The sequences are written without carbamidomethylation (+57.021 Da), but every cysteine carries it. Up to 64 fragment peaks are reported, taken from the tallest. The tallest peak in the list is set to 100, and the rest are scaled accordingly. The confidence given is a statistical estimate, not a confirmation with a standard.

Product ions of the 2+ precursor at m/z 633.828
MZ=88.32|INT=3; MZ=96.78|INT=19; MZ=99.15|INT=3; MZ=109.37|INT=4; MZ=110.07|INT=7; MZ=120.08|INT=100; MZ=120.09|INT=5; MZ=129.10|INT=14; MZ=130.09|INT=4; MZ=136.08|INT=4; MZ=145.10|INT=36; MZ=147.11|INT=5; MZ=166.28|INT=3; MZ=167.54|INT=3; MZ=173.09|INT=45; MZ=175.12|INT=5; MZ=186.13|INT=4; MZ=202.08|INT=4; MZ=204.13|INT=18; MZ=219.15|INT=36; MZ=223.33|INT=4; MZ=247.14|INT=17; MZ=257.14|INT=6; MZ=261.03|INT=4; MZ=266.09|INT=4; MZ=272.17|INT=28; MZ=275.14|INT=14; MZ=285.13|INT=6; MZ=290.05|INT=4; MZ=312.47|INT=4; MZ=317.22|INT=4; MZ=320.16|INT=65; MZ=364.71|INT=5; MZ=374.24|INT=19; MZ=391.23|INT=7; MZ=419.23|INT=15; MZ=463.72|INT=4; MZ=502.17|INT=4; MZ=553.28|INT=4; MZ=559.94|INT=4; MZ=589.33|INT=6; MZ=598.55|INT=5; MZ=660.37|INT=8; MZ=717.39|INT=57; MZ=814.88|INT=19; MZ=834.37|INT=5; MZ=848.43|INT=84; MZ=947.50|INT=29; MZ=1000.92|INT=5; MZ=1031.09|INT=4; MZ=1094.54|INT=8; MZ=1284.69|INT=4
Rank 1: TAFVMGASQGIGK (confident, 99%)
Molecular formula: C55H91N15O17S; Matched intensity: 73%; Bonds covered: 10 of 12; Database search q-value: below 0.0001; From protein: NADPH-dependent reductase BacG (bacG, P39644); Organism: Bacillus subtilis; Measured neutral mass: 1265.641 Da; Order not fixed by the main ion series: T1-A2, S8-Q9
Explained peaks:
120.08	F immonium
129.10	y1-H2O
130.09	y1-NH3
145.10	a2
147.11	y1
173.09	b2
204.13	y2
219.15	internal FV-CO
247.14	internal FV
317.22	y3
320.16	b3
374.24	y4
391.23	a4
419.23	b4
589.33	y6
660.37	y7
717.39	y8
848.43	y9
947.50	y10

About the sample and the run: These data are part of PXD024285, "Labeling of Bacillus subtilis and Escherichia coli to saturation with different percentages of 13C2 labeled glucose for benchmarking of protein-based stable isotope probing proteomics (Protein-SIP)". The study's record names Escherichia coli and Bacillus subtilis subsp. subtilis 6051-HGW. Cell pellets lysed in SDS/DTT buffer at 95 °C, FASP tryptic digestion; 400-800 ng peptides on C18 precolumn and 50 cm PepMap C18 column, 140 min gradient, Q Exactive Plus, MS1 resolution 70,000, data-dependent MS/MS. Sample details: strain: ATCC 6051; material: cells; medium: Bacillus minimal medium with glucose; treatment: glucose-2-13C labeling; dose: 0% 13C2 glucose (natural abundance). The digestion used trypsin. MS/MS on Q Exactive Plus, fragmentation by HCD.